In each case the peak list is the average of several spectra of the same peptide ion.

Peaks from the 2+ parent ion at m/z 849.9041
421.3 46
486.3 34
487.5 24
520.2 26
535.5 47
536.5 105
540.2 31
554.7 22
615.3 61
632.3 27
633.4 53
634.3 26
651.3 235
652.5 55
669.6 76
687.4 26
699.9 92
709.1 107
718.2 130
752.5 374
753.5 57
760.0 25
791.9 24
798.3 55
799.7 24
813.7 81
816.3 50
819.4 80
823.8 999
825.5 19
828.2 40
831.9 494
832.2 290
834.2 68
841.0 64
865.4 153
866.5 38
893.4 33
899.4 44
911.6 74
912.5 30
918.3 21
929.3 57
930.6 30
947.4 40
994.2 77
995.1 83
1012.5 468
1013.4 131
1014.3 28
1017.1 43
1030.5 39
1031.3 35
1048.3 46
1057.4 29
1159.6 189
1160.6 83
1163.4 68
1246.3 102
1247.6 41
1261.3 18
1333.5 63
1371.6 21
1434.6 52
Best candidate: YTTSSFFLTDDFVR
Assignment confidence: 0.99
Other candidates: n/a
Modified residues: none | Calculated mass: 1697.7937 Da | Intensity explained: 46% | Bonds covered: 10 of 13 | Protein match: Midasin (mdn1, O94248) | Order not shown by the fragments: Y1-T2, F12-R14
Identified fragments: {"y3+": 421.3, "y4+": 536.5, "y5+": 651.3, "y6+": 752.5, "y7+": 865.4, "y8+": 1012.5, "y9+": 1159.6, "y10+": 1246.3, "y11+": 1333.5, "y12+": 1434.6, "y12++": 718.2, "b5+": 540.2, "b6+": 687.4, "b7+": 834.2, "b8+": 947.4, "b10+": 1163.4, "y5-H2O+": 633.4, "y12-H2O++": 709.1, "b7-H2O+": 816.3, "b8-H2O+": 929.3, "b9-H2O+": 1030.5, "p-H2O++": 841.0, "y6+ isotope": 753.5, "y7+ isotope": 866.5, "y8+ isotope": 1013.4, "y9+ isotope": 1160.6}

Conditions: The sample was taken from Schizosaccharomyces pombe. Which fragmentation method? CID. The fragment scans are low resolution (about ±0.5 m/z).